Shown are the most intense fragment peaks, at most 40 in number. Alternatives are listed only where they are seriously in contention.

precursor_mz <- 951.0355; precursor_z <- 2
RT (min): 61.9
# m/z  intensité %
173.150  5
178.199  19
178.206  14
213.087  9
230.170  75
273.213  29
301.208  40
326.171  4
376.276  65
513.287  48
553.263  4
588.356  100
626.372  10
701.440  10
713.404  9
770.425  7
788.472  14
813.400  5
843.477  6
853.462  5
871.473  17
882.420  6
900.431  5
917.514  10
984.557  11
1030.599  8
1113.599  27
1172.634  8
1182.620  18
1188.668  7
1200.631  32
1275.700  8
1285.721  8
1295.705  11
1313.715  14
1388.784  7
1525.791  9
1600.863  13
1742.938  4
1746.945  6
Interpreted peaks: 376.276 y1, 588.356 y3, 701.440 y4, 788.472 y5, 917.514 y6, 1030.599 y7, 1188.668 y9, 1275.700 y10, 1388.784 y11, 1600.863 y13, 301.208 b1, 513.287 b3, 626.372 b4, 713.404 b5, 770.425 b6, 871.473 b7, 984.557 b8, 1113.599 b9, 1200.631 b10, 1313.715 b11, 1525.791 b13, 853.462 b7-H2O, 1182.620 b10-H2O, 1295.705 b11-H2O, 273.213 a1, 843.477 a7, 1172.634 a10, 1285.721 a11, 213.087 internal PD, 326.171 internal PDL, 230.170 whole tag
ID: [+229.1629]-APDLSGTLESIPDK[+229.1629] [near certain, 99%]
Mods: a TMT 6/10/11-plex tag on the N-terminus and a TMT 6/10/11-plex tag on K14 | Formula: C78[13C]8H143N17[15N]2O28 | Precursor mass error: +0.3 ppm | Share of listed intensity explained: 90% | Bonds covered: 11 of 13 | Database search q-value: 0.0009 | Source protein: Apolipoprotein C-I (Apoc1, P34928) | Observed mass: 1900.056 Da | Specificity: one end was not made by the enzyme

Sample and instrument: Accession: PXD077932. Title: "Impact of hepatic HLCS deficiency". Taxon: Mus musculus. Digestion: trypsin. Recorded with HCD fragmentation (instrument: Orbitrap Fusion Lumos).